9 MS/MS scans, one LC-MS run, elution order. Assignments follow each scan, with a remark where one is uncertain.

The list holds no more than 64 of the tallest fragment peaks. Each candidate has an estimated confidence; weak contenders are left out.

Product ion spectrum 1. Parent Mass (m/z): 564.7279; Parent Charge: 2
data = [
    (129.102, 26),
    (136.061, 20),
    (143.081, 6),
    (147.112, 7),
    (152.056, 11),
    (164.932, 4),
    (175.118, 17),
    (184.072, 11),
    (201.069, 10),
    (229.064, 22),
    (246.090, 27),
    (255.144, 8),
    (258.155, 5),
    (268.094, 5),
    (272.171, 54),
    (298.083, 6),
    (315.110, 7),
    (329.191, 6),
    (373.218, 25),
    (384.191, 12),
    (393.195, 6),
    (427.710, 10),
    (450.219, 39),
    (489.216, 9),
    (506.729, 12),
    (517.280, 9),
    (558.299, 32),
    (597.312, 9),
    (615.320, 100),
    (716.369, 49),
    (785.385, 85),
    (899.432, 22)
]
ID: MNS(ph)TGGQTPR
Estimated confidence: very high, 99%
Theoretical neutral mass: 1127.4431 Da
Precursor error: -1.6 ppm
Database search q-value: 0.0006
Species: Homo sapiens
Order not shown by the fragments: M1-N2, G6-Q7
What each peak is:
| m/z | ion |
|---|---|
| 175.12 | y1 |
| 229.06 | b2-NH3 |
| 246.09 | b2 |
| 255.14 | y2-NH3 |
| 272.17 | y2 |
| 315.11 | b3-H3PO4 |
| 373.22 | y3 |
| 393.20 | y8-H3PO4²⁺ |
| 450.22 | y9-H3PO4²⁺ |
| 558.30 | y5 |
| 597.31 | y6-H2O |
| 615.32 | y6 |
| 716.37 | y7 |
| 785.39 | y8-H3PO4 |
| 899.43 | y9-H3PO4 |

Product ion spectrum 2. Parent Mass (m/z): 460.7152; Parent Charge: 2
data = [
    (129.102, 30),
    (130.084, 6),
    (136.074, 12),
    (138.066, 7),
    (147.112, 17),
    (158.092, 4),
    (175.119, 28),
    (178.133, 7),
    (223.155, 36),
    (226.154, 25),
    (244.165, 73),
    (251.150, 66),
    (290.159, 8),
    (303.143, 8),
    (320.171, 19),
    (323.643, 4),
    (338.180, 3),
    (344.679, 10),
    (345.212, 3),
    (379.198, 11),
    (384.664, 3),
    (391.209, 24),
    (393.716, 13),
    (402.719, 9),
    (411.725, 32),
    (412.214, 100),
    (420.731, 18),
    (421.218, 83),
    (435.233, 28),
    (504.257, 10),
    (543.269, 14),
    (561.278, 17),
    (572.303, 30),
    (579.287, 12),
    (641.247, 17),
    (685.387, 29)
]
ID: HLSAS(ph)TPK
Estimated confidence: moderate, 75%
Alternative assignments: HLS(ph)ASTPK (very low, 10%); HLSAST(ph)PK (very low, 10%)
Localization is not certain.
Species: Homo sapiens
What each peak is, taking the likeliest candidate:
| m/z | ion |
|---|---|
| 129.10 | y1-H2O |
| 130.08 | y1-NH3 |
| 147.11 | y1 |
| 223.16 | a2 |
| 226.15 | y2-H2O |
| 244.17 | y2 |
| 251.15 | b2 |
| 320.17 | b3-H2O |
| 338.18 | b3 |
| 345.21 | y3 |
| 391.21 | b4-H2O |
| 411.73 | precursor-H3PO4²⁺ |
| 572.30 | y6-H3PO4 |
| 579.29 | b6-H3PO4 |
| 685.39 | y7-H3PO4 |

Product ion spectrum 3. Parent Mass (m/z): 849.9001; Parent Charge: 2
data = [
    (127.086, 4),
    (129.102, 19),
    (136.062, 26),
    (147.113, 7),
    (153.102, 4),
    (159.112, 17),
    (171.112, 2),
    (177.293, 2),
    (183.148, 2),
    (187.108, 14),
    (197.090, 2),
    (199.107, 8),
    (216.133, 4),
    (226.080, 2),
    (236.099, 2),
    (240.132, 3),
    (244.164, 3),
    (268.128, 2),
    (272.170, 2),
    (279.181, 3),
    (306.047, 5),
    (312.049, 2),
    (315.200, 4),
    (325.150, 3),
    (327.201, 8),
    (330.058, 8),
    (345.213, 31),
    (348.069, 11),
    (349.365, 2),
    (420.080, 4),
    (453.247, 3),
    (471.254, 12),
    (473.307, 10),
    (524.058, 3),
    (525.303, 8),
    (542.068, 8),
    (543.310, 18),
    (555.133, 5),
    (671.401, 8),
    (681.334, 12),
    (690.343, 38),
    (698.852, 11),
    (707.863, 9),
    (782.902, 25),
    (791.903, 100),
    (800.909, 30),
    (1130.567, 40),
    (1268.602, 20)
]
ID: KSVSS(ph)PTSSNTPTPTK
Estimated confidence: moderate, 70%
Alternative assignments: KSVS(ph)SPTSSNTPTPTK (very low, 15%)
Localization is not certain.
Species: Homo sapiens
What each peak is, taking the likeliest candidate:
| m/z | ion |
|---|---|
| 129.10 | y1-H2O |
| 147.11 | y1 |
| 199.11 | b2-NH3 |
| 216.13 | b2 |
| 315.20 | b3 |
| 327.20 | y3-H2O |
| 345.21 | y3 |
| 471.25 | b5-H3PO4 |
| 525.30 | y5-H2O |
| 543.31 | y5 |
| 800.91 | precursor-H3PO4²⁺ |
| 1130.57 | y11 |

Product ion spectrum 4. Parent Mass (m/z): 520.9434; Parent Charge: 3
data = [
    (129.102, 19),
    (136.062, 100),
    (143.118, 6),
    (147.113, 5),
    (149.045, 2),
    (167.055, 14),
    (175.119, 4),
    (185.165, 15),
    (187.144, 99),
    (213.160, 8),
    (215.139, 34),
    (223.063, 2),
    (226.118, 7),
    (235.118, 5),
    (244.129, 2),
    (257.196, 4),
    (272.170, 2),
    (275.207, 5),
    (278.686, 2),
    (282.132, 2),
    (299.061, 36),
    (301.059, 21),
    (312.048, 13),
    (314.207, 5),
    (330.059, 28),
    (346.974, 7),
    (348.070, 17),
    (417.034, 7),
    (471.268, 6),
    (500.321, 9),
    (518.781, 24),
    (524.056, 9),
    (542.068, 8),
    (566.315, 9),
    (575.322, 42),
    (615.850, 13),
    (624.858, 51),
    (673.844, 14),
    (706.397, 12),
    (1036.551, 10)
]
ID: TLVLSDKHS(ph)PQKK
Estimated confidence: high, 95%
Theoretical neutral mass: 1559.8073 Da
Precursor error: +0.7 ppm
Species: Homo sapiens
Order not shown by the fragments: T1-L2, L4-S9, P10-Q11
What each peak is:
| m/z | ion |
|---|---|
| 129.10 | y1-H2O |
| 147.11 | y1 |
| 185.17 | internal LV-CO |
| 187.14 | a2 |
| 213.16 | internal LV |
| 215.14 | b2 |
| 226.12 | internal PQ |
| 244.13 | internal DK |
| 257.20 | y2-H2O |
| 275.21 | y2 |
| 314.21 | b3 |
| 500.32 | y4 |
| 518.78 | y9-H3PO4²⁺ |
| 575.32 | y10-H3PO4²⁺ |
| 624.86 | y11-H3PO4²⁺ |
| 673.84 | y11²⁺ |
| 706.40 | y6-H3PO4 |
| 1036.55 | y9-H3PO4 |

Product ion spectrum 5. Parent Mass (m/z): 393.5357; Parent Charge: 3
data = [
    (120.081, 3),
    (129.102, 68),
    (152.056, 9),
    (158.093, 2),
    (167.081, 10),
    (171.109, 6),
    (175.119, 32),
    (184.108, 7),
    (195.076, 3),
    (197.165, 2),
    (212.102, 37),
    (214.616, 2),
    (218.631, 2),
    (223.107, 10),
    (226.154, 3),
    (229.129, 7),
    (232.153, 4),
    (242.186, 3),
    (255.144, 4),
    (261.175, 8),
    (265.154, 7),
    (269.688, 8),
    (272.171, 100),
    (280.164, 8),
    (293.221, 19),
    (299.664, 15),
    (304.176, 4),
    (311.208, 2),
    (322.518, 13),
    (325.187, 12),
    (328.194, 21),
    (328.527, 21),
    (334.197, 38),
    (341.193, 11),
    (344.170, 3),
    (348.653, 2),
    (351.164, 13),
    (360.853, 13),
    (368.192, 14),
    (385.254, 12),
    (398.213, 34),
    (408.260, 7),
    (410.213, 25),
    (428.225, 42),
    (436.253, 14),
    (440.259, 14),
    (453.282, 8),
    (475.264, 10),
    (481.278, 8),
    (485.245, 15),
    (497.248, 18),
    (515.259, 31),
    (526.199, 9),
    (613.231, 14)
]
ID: IKPNLSSS(ph)PR
Estimated confidence: high, 85%
Alternative assignments: IKPNLSS(ph)SPR (very low, 10%)
Localization is not certain.
Theoretical neutral mass: 1177.5856 Da
Precursor error: -0.3 ppm
Species: Homo sapiens
Order not shown by the fragments: I1-K2, P3-N4, S7-S8
What each peak is, taking the likeliest candidate:
| m/z | ion |
|---|---|
| 158.09 | y1-NH3 |
| 175.12 | y1 |
| 214.62 | y4-H3PO4²⁺ |
| 218.63 | b4-NH3²⁺ |
| 242.19 | b2 |
| 255.14 | y2-NH3 |
| 272.17 | y2 |
| 325.19 | internal PNL |
| 341.19 | y3-H3PO4 |
| 428.23 | y4-H3PO4 |
| 436.25 | b4-NH3 |
| 453.28 | b4 |
| 515.26 | y5-H3PO4 |
| 526.20 | y4 |
| 613.23 | y5 |

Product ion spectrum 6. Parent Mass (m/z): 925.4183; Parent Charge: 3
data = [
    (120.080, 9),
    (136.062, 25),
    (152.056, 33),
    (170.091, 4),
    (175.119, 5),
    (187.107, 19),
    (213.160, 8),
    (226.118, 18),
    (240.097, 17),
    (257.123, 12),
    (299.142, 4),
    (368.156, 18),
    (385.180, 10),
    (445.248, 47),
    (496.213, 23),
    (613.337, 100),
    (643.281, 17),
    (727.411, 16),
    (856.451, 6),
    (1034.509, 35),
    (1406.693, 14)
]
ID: (pyro)-QQQQFSS(ph)LDDKPQFPGASAEFIDK
Estimated confidence: low, 55%
Alternative assignments: (pyro)-QQQQFS(ph)SLDDKPQFPGASAEFIDK (very low, 30%)
Localization is not certain.
Species: Homo sapiens
What each peak is, taking the likeliest candidate:
| m/z | ion |
|---|---|
| 120.08 | imm. F |
| 226.12 | internal PGA |
| 240.10 | b2 |
| 368.16 | b3 |
| 385.18 | internal QQQ |
| 496.21 | b4 |
| 643.28 | b5 |
| 1034.51 | y10 |
| 1406.69 | y13 |

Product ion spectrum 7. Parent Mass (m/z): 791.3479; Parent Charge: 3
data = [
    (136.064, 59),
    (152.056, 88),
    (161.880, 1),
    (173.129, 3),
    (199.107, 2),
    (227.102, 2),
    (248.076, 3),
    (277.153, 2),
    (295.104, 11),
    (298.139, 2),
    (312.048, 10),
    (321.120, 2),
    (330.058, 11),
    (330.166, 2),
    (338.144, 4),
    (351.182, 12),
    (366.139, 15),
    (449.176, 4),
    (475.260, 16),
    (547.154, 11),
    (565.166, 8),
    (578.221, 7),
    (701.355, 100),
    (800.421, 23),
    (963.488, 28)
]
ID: (pyro)-QNS(ph)ATESADSIEIYVPEAQTR
Estimated confidence: high, 85%
Theoretical neutral mass: 2371.0217 Da
Precursor error: +0.1 ppm
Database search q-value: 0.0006
Species: Homo sapiens
Order not shown by the fragments: Q1-T5, E6-I13, P16-E17, A18-R21
What each peak is:
| m/z | ion |
|---|---|
| 199.11 | internal PE-CO |
| 227.10 | internal PE |
| 277.15 | internal IY |
| 295.10 | b3-H3PO4 |
| 298.14 | internal PEA |
| 330.17 | internal SIE |
| 351.18 | y6²⁺ |
| 366.14 | b4-H3PO4 |
| 475.26 | y4 |
| 547.15 | b5-H2O |
| 565.17 | b5 |
| 701.36 | y6 |
| 800.42 | y7 |
| 963.49 | y8 |

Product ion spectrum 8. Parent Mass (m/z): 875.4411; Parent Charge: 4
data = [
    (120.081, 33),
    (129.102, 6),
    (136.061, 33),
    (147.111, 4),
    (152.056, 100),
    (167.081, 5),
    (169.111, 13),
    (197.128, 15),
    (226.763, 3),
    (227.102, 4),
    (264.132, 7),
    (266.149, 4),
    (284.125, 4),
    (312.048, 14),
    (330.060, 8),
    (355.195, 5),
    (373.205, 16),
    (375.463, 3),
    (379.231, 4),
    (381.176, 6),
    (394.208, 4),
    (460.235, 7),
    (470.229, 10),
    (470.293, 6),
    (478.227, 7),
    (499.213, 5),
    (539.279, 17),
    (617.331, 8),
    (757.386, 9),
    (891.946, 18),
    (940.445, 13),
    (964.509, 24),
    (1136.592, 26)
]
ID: KILDPNTGEPAPVLSSPPPADVSTFLAFPS(ph)PEK
Estimated confidence: high, 90%
Theoretical neutral mass: 3497.7371 Da
Precursor error: -0.5 ppm
Species: Homo sapiens
Order not shown by the fragments: K1-D4, P5-A11, V13-S16, P17-S30, P31-E32
What each peak is:
| m/z | ion |
|---|---|
| 120.08 | imm. F |
| 129.10 | y1-H2O |
| 147.11 | y1 |
| 266.15 | internal PAP |
| 284.13 | internal GEP |
| 355.20 | y3-H2O |
| 373.21 | y3 |
| 381.18 | internal PPAD |
| 470.29 | b4 |
| 478.23 | internal PPPAD |
| 499.21 | internal PNTGE |
| 539.28 | y5-H3PO4 |
| 617.33 | b12²⁺ |
| 757.39 | y7-H3PO4 |
| 940.45 | y17²⁺ |
| 1136.59 | b11 |

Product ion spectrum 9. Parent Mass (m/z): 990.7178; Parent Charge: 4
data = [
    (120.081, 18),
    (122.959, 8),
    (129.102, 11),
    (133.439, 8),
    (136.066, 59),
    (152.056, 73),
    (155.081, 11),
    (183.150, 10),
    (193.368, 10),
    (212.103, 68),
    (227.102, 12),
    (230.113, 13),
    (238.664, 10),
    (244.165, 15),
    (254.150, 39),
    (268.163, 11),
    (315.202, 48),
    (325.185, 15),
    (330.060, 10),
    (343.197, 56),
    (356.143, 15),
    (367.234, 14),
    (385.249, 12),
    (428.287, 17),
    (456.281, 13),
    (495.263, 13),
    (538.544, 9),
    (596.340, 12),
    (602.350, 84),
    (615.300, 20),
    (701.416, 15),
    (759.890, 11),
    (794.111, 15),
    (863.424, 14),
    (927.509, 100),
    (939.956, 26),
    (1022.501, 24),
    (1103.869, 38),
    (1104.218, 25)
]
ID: ASAILPGVLGS(ph)ETLSNEVFQES(ph)EEEKQPEVPSSLAK
Estimated confidence: very low, 20%
Alternative assignments: ASAILPGVLGSETLS(ph)NEVFQES(ph)EEEKQPEVPSSLAK (very low, 20%); ASAILPGVLGSET(ph)LSNEVFQES(ph)EEEKQPEVPSSLAK (very low, 10%)
Localization is not certain.
What each peak is, taking the likeliest candidate:
| m/z | ion |
|---|---|
| 120.08 | imm. F |
| 129.10 | y1-H2O |
| 155.08 | internal PG |
| 212.10 | b3-H2O |
| 227.10 | internal PE |
| 230.11 | b3 |
| 254.15 | internal PGV |
| 268.16 | internal LPG |
| 315.20 | a4 |
| 325.19 | b4-H2O |
| 343.20 | b4 |
| 367.23 | internal LPGV |
| 428.29 | a5 |
| 456.28 | b5 |
| 602.35 | y6 |
| 701.42 | y7 |
| 927.51 | y9 |
| 1022.50 | y18-H3PO4²⁺ |

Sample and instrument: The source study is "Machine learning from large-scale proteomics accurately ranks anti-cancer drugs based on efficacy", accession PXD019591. The biological material was derived from Homo sapiens. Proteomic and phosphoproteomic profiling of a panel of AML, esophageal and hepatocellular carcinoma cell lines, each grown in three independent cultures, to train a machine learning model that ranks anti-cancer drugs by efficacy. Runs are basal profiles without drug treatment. Experimental condition: material: cancer cell line. The enzyme used for digestion was trypsin. The measurements were made on Q Exactive Plus.